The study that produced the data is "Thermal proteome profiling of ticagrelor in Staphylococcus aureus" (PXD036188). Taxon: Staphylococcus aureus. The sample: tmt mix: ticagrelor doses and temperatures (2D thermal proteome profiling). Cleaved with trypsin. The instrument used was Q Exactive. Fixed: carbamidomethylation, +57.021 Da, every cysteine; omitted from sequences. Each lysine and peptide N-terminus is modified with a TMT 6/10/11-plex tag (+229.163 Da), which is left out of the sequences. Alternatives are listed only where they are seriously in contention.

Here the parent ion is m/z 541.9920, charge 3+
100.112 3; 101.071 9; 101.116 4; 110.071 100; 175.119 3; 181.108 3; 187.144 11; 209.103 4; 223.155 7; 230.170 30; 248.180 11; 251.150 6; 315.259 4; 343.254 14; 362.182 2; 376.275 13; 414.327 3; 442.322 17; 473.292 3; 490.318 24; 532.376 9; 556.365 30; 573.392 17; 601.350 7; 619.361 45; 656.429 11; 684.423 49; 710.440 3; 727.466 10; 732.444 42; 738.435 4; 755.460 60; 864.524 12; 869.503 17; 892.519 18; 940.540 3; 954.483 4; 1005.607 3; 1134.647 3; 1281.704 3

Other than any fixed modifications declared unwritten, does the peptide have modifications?
Negative.

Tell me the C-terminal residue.
Lysine (K)

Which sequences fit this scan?
#1 LVNQAHLENK | 99%

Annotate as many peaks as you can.
  376.28 y1
  490.32 y2
  619.36 y3
  732.44 y4
  869.50 y5
  940.54 y6
  1281.70 y9
  343.25 b1
  442.32 b2
  556.37 b3
  684.42 b4
  755.46 b5
  892.52 b6
  1005.61 b7
  1134.65 b8
  473.29 y2-NH3
  601.35 y3-H2O
  738.44 b5-NH3
  315.26 a1
  414.33 a2
  656.43 a4
  727.47 a5
  864.52 a6
  181.11 int(AH-CO)
  209.10 int(AH)
  223.16 int(HL-CO)
  251.15 int(HL)
  101.07 imm(Q)
  110.07 imm(H)
  230.17 cleaved tag

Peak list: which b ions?
b1, b2, b3, b4, b5, b6, b7 and b8.

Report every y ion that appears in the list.
y1, y2, y3, y4, y5, y6 and y9.

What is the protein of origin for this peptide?
Glycerophosphoryl diester phosphodiesterase (A0A5A4REX0), residues 541 to 550; the same sequence is also encoded elsewhere (other genes: 24).